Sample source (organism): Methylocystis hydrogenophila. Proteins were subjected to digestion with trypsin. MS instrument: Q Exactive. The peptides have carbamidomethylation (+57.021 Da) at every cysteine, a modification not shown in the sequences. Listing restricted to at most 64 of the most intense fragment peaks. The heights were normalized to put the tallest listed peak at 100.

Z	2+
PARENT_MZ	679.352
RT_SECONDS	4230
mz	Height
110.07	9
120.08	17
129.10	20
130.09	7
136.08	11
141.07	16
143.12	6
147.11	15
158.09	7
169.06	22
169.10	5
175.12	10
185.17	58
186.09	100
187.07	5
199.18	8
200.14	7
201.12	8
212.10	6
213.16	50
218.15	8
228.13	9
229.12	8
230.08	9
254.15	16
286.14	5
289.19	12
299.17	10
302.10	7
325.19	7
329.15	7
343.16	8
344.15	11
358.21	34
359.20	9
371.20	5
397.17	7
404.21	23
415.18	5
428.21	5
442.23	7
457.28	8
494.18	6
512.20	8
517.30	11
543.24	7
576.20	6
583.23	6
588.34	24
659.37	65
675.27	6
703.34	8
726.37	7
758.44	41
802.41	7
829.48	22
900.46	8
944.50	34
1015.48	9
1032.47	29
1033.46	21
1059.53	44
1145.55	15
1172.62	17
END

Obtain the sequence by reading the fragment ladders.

The precursor ion (m/z 679.352, charge 2+) has a neutral mass of 1356.689 Da.

For the y series, read from the C-terminus and start from water plus a proton (19.018):
y1 147.11: +128.09 = K
y2 218.15: +71.04 = A
y3 289.19: +71.04 = A
y4 404.21: +115.02 = D
y5 517.30: +113.09 = L/I
y6 588.34: +71.04 = A
y7 659.37: +71.03 = A
y8 758.44: +99.07 = V
y9 829.48: +71.04 = A
y10 944.50: +115.02 = D
y11 1059.53: +115.03 = D
y12 1172.62: +113.09 = L/I
From the last y ion to the intact peptide (MH+): 185.08 = a gap that may be A + N, or G + Q (this step gives no order)

Series: b; read from: N-terminus; start: a proton (1.007):
b2 186.09: +185.08 = a gap that may be A + N, or G + Q (this step gives no order)
b3 299.17: +113.08 = L/I

Partial sequence: (185.08 Da)LDDAVAALDAAK. L stands for leucine or isoleucine, which have the same mass.

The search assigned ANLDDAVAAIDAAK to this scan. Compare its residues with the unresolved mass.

AN weighs 185.080, for the gap of 185.08.
Calculated mass 1356.689 Da; observed 1356.689 Da.

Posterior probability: 99%
Identified fragments: y1-H2O 129.10; y1-NH3 130.09; y1 147.11; a2 158.09; b2-NH3 169.06; b2 186.09; DA internal 187.07; y2-H2O 200.14; y2-NH3 201.12; y2 218.15; NL internal 228.13; LD internal 229.12; DAV internal 286.14; y3 289.19; b3 299.17; DDA internal 302.10; NLD internal 343.16; LDD internal 344.15; AAID internal 371.20; b4-NH3 397.17; y4 404.21; LDDA internal 415.18; b5-NH3 512.20; y5 517.30; y6 588.34; y7 659.37; y8 758.44; y9 829.48; y10 944.50; y11 1059.53; y12 1172.62